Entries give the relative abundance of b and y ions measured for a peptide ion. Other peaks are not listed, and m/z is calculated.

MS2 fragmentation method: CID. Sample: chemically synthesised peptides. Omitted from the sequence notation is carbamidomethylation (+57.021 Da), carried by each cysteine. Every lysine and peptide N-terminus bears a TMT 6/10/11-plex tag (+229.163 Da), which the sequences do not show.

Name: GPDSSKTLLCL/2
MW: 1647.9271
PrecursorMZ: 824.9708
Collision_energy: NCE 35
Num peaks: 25
287.192 5 b1
292.133 2 y2
384.244 1 b2
499.271 80 b3
515.800 9 b6++
532.323 1 y7++
566.324 22 b7++
575.839 5 y8++
586.303 4 b4
619.348 2 y5
622.866 51 b8++
633.352 4 y9++
673.335 4 b5
679.408 100 b9++
681.879 5 y10++
759.424 60 b10++
976.606 4 y6
1030.593 5 b6
1063.638 5 y7
1131.641 3 b7
1150.670 76 y8
1244.725 4 b8
1265.697 1 y9
1357.809 6 b9
1362.750 8 y10

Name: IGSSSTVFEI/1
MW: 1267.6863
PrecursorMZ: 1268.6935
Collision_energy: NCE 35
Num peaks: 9
400.276 2 b2
487.308 5 b3
574.340 8 b4
661.372 13 b5
762.419 42 b6
861.488 70 b7
926.447 1 y9
1008.556 59 b8
1137.599 100 b9

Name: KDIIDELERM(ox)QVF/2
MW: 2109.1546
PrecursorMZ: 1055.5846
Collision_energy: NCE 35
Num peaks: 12
587.428 29 b1
702.455 100 b2
785.964 29 b9++
815.539 14 b3
923.511 29 b11++
928.623 14 b4
973.045 43 b12++
1043.650 86 b5
1067.519 43 y8
1172.693 29 b6
1408.714 29 y11
1414.819 29 b8

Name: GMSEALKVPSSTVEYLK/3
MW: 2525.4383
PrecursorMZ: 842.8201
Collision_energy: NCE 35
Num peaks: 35
287.192 1 b1
376.276 12 y1
418.232 3 b2
489.360 8 y2
505.264 2 b3
588.347 82 b7++
626.853 2 y9++
634.307 8 b4
637.881 100 b8++
652.423 14 y3
686.407 2 b9++
705.344 6 b5
729.923 11 b10++
773.439 9 b11++
781.466 14 y4
818.428 7 b6
823.963 21 b12++
855.016 4 y11++
873.497 5 b13++
880.534 6 y5
911.558 6 y12++
938.018 28 b14++
947.077 7 y13++
981.582 6 y6
1011.598 3 y14++
1019.550 14 b15++
1055.114 4 y15++
1068.614 7 y7
1076.092 9 b16++
1120.634 6 y16++
1155.646 3 y8
1175.686 8 b7
1252.699 50 y9
1274.754 9 b8
1351.767 7 y10

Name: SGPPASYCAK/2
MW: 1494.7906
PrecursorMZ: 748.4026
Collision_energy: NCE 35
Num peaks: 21
317.202 27 b1
374.224 33 b2
376.276 31 y1
447.313 20 y2
471.276 7 b3
513.268 2 y7++
561.794 44 y8++
568.329 4 b4
590.305 13 y9++
607.344 24 y3
639.366 33 b5
726.398 100 b6
770.407 29 y4
857.439 33 y5
889.462 13 b7
928.476 7 y6
1025.529 33 y7
1049.492 18 b8
1120.529 16 b9
1122.582 56 y8
1179.603 49 y9

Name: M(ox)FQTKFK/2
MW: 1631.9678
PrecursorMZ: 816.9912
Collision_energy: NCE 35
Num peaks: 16
376.276 74 y1
377.206 44 b1
491.328 14 y4++
523.344 99 y2
524.274 48 b2
555.358 21 y5++
628.892 91 y6++
629.357 25 b6++
652.333 25 b3
753.380 21 b4
880.602 50 y3
981.650 61 y4
1109.708 39 y5
1110.638 62 b5
1256.777 82 y6
1257.707 100 b6

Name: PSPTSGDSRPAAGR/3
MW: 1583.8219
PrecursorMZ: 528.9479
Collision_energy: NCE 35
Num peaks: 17
175.119 4 y1
232.140 1 y2
236.137 4 y5++
303.178 4 y3
374.215 6 y4
414.255 4 b2
443.728 1 y9++
471.267 29 y5
487.244 1 y10++
511.308 16 b3
557.788 100 b9++
606.315 3 b10++
641.833 29 b11++
677.352 13 b12++
705.862 21 b13++
714.401 10 y7
1114.569 1 b9

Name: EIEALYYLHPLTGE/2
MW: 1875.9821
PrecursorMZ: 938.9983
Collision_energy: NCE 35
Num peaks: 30
306.130 5 y3
359.213 3 b1
419.214 3 y4
465.240 2 y8++
472.297 5 b2
516.266 55 y5
546.772 2 y9++
601.339 18 b3
653.325 12 y6
672.377 16 b4
681.369 52 b9++
703.354 3 y12++
729.895 21 b10++
759.896 6 y13++
766.409 10 y7
785.461 43 b5
786.437 55 b11++
836.961 48 b12++
865.472 61 b13++
929.473 15 y8
948.524 21 b6
1092.536 4 y9
1111.587 39 b7
1205.620 9 y10
1224.671 97 b8
1276.657 8 y11
1361.730 100 b9
1405.700 4 y12
1458.783 1 b10
1518.784 3 y13

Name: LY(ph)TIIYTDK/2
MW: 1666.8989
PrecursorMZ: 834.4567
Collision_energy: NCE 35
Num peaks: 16
343.254 12 b1
376.276 100 y1
491.303 14 y2
586.284 12 b2
592.350 30 y3
687.332 13 b3
755.414 89 y4
800.416 43 b4
868.498 38 y5
913.500 65 b5
981.582 17 y6
1076.563 23 b6
1082.630 15 y7
1177.611 2 b7
1292.638 79 b8
1325.659 14 y8

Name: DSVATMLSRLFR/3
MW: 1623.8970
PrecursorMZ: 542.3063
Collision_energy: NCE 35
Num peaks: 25
175.119 19 y1
296.190 1 y4++
322.187 12 y2
339.706 6 y5++
345.197 14 b1
396.248 7 y6++
432.229 14 b2
435.271 19 y3
461.768 6 y7++
512.292 7 y8++
531.298 39 b3
547.811 3 y9++
591.373 1 y4
595.824 30 b9++
597.345 12 y10++
602.335 51 b4
640.861 88 y11++
652.366 42 b10++
678.405 7 y5
703.382 67 b5
725.900 100 b11++
791.489 6 y6
834.423 29 b6
947.507 4 b7
1034.539 1 b8

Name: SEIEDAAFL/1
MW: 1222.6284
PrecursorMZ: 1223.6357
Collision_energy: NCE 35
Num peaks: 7
446.245 7 b2
559.329 8 b3
688.371 15 b4
803.398 84 b5
874.436 51 b6
945.473 100 b7
1092.541 81 b8

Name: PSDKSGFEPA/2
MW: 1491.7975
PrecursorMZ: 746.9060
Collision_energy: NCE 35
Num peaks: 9
487.290 2 b5++
515.800 5 b6++
529.282 19 b3
589.335 14 b7++
653.856 100 b8++
702.382 6 b9++
964.530 14 y7
1177.662 2 b7
1306.704 4 b8

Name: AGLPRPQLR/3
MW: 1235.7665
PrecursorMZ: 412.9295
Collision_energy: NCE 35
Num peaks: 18
175.119 29 y1
257.161 14 y4++
288.203 6 y2
301.207 5 b1
335.211 3 y5++
358.229 32 b2
362.737 70 b5++
383.738 18 y6++
416.262 4 y3
440.280 3 y7++
468.791 9 y8++
471.313 88 b3
475.293 40 b7++
513.314 100 y4
531.835 39 b8++
568.366 3 b4
669.415 2 y5
724.467 1 b5